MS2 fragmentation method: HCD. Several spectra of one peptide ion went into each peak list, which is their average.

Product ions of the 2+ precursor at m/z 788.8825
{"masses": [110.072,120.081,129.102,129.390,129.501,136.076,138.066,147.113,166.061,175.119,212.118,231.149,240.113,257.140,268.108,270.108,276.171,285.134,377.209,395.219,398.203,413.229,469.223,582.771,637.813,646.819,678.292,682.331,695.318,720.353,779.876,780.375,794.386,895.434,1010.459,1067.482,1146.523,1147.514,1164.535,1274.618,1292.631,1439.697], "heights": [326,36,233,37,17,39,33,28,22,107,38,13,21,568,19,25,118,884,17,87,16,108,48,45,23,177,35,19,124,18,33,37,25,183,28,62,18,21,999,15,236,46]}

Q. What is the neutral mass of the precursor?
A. The m/z less the proton mass (1.00728), all multiplied by 2, is 1575.750 Da.

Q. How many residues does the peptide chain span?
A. Number of residues: 13.

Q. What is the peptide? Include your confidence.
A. HFKPGDTVPEMYR (confidence 99%)

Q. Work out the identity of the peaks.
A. 110.072 (immonium H); 120.081 (immonium F); 136.076 (immonium Y); 175.119 (y1); 257.140 (a2); 270.108 (internal PGD); 276.171 (internal FK); 285.134 (b2); 395.219 (b3-H2O); 398.203 (internal KPGD); 413.229 (b3); 469.223 (y3); 582.771 (y10^2); 637.813 (y11-H2O^2); 646.819 (y11^2); 678.292 (y5-NH3); 682.331 (b6); 695.318 (y5); 720.353 (y12^2); 779.876 (p-H2O^2); 780.375 (p-NH3^2); 794.386 (y6); 895.434 (y7); 1010.459 (y8); 1067.482 (y9); 1146.523 (y10-H2O); 1147.514 (y10-NH3); 1164.535 (y10); 1274.618 (y11-H2O); 1292.631 (y11); 1439.697 (y12)

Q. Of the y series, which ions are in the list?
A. y1, y3, y5, y6, y7, y8, y9, y10, y11 and y12.

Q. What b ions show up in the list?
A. b2, b3 and b6.